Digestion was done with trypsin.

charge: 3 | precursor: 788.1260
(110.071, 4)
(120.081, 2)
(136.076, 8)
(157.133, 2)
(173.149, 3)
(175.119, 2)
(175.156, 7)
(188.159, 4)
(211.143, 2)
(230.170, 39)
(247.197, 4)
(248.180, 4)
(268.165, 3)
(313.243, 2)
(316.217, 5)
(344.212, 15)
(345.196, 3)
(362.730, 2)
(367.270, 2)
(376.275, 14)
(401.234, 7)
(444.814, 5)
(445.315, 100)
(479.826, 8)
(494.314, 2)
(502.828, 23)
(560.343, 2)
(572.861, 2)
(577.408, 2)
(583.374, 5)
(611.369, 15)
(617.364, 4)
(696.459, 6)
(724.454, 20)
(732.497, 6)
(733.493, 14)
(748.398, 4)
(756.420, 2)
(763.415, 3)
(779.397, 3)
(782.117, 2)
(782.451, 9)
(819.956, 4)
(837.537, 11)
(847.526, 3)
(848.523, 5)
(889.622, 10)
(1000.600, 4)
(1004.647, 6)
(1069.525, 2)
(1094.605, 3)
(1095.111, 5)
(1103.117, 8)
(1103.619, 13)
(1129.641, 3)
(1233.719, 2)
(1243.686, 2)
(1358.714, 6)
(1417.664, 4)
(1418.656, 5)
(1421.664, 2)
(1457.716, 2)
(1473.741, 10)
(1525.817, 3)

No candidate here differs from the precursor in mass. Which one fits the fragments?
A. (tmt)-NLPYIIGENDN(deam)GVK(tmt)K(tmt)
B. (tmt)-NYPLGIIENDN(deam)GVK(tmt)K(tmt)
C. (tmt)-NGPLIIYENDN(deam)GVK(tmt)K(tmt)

C: (tmt)-NGPLIIYENDN(deam)GVK(tmt)K(tmt). Looking at matched b and y ions, we get 15 for A, 15 for B and 22 for C.

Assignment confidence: 99%
Annotated peaks: 376.275 is y1, 367.270 is y2 2+, 889.622 is y4, 445.315 is y4 2+, 1004.647 is y5, 502.828 is y5 2+, 560.343 is y6 2+, 1233.719 is y7, 617.364 is y7 2+, 1525.817 is y9, 763.415 is y9 2+, 819.956 is y10 2+, 344.212 is b1, 401.234 is b2, 611.369 is b4, 724.454 is b5, 837.537 is b6, 1000.600 is b7, 1129.641 is b8, 1243.686 is b9, 1358.714 is b10, 1473.741 is b11, 494.314 is y5-NH3 2+, 316.217 is a1, 583.374 is a4, 696.459 is a5, 782.117 is precursor-H2O 3+, 782.451 is precursor-NH3 3+, 211.143 is int. PL, 268.165 is int. GPL, 136.076 is immonium Y, 230.170 is cleaved tag